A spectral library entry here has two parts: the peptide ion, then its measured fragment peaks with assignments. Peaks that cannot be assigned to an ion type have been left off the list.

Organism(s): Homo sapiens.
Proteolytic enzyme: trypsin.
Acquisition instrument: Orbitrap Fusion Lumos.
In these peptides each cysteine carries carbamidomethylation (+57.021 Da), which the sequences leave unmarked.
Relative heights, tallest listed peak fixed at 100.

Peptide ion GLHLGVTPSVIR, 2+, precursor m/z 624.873
143.117/6 a_2|175.118/16 y_1|290.161/18 b_3-H2O|308.171/65 b_3
393.263/7 a_4|421.254/10 b_4|478.277/7 b_5|539.822/13 y_10++
571.354/11 y_5|672.404/17 y_6|828.492/100 y_8|941.574/47 y_9
Certainty: 0.99

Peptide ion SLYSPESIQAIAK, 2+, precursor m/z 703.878
129.102/15 y_1-H2O|136.075/100 imm. Y|147.113/9 y_1|173.128/84 a_2
199.107/8 PE-CO internal|201.123/43 b_2|218.150/16 y_2|223.108/11 YS-CO internal
227.102/12 PE internal|251.102/26 YS internal|314.137/9 SPE internal|364.186/18 b_3
402.271/10 y_4|478.773/44 y_9++|530.333/10 y_5|626.314/16 PESIQA internal
643.411/10 y_6|730.447/25 y_7|859.497/12 y_8|956.539/99 y_9
1043.574/42 y_10|1206.638/25 y_11
Certainty: 0.99